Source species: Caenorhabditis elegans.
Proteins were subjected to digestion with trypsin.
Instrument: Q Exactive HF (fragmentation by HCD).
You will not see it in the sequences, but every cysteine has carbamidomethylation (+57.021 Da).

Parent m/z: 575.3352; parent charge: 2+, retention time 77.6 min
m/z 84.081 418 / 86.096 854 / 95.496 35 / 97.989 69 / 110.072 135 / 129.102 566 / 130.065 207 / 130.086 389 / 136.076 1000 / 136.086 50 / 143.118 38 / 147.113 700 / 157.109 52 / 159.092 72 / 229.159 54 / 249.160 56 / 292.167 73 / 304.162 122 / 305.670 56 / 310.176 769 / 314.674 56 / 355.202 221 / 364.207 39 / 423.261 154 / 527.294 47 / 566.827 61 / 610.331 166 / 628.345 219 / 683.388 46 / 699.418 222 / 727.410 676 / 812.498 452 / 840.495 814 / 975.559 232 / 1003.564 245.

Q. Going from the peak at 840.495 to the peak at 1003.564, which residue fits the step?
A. Here the gap is 163.069, a match for tyrosine (Y) with its residue mass of 163.063.

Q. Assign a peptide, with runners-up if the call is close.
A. RAGEITVLYK - 99%

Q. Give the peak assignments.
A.
147.11	y1+ +K
310.18	y2+ +Y
423.26	y3+ +L
527.29	b5+
628.35	b6+ +T
314.67	b6++
727.41	b7+ +V
364.21	b7++
840.50	b8+ +L
1003.56	b9+ +Y
129.10	y1-H2O+
130.09	y1-NH3+
292.17	y2-H2O+
975.56	y9-H2O+
610.33	b6-H2O+
305.67	b6-H2O++
355.20	b7-H2O++
699.42	a7+
812.50	a8+
566.83	precursor-NH3++
84.08	Imm-K-NH3
86.10	Imm-L/I
136.08	Imm-Y

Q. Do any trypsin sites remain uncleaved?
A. Yes: after R1 (1 in all).